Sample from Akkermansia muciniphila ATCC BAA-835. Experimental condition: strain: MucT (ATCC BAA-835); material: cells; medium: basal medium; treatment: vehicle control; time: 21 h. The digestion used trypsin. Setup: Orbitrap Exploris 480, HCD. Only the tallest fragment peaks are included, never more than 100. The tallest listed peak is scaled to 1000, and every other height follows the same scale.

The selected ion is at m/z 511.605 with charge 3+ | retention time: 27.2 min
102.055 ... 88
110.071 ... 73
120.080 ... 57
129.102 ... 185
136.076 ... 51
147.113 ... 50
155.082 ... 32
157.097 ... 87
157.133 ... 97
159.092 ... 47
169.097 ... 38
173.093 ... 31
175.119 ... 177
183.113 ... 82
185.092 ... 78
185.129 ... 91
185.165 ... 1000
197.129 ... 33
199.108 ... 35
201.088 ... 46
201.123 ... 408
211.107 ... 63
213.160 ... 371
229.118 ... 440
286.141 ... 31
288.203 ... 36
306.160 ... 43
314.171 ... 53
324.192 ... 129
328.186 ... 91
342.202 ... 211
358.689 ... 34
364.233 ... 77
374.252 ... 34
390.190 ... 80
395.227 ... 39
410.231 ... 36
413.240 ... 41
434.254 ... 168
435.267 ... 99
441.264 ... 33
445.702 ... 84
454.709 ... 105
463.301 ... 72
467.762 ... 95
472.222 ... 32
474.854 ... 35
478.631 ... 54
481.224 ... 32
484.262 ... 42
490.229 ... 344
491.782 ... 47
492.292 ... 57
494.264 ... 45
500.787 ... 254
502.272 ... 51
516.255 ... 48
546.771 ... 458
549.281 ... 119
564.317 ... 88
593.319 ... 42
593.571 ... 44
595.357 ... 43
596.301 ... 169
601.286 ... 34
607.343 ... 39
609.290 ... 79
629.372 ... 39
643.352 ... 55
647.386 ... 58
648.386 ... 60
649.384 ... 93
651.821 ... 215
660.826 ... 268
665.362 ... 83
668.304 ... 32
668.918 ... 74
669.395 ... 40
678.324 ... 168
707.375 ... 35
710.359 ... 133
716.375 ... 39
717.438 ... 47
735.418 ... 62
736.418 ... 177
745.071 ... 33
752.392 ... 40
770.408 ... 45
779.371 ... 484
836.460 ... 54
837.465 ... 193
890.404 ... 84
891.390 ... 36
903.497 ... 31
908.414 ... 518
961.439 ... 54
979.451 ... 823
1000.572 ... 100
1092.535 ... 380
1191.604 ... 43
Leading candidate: LVEVLAETEDKMR
ID confidence: 99%
Mods: none
Molecular formula: C65H113N17O23S
Intensity explained: 71%
Bonds covered: 12 of 12
Taxon: Akkermansia muciniphila
Residues the ladder does not order: none
Fragment assignments: 175.119 y1, 306.160 y2, 434.254 y3, 549.281 y4, 678.324 y5, 779.371 y6, 390.190 y6^2, 908.414 y7, 454.709 y7^2, 979.451 y8, 490.229 y8^2, 1092.535 y9, 546.771 y9^2, 1191.604 y10, 596.301 y10^2, 660.826 y11^2, 710.359 y12^2, 213.160 b2, 342.202 b3, 890.404 y7-H2O, 891.390 y7-NH3, 445.702 y7-H2O^2, 961.439 y8-H2O, 481.224 y8-H2O^2, 651.821 y11-H2O^2, 324.192 b3-H2O, 736.418 b7-H2O, 837.465 b8-H2O, 185.165 a2, 157.133 internal LA-CO, 173.093 internal AE-CO, 185.129 internal LA, 201.088 internal AE, 201.123 internal VE-CO, 211.107 internal VE-H2O, 229.118 internal VE, 314.171 internal LAE, 328.186 internal VEV, 413.240 internal EVLA, 102.055 immonium E
Likely also present: ILHVPSLDGLPEEEKKLK, 4+, precursor 512.05. Ions: 147.113 y1, 364.233 b3, 463.301 b4, 647.386 b6, 1000.572 y8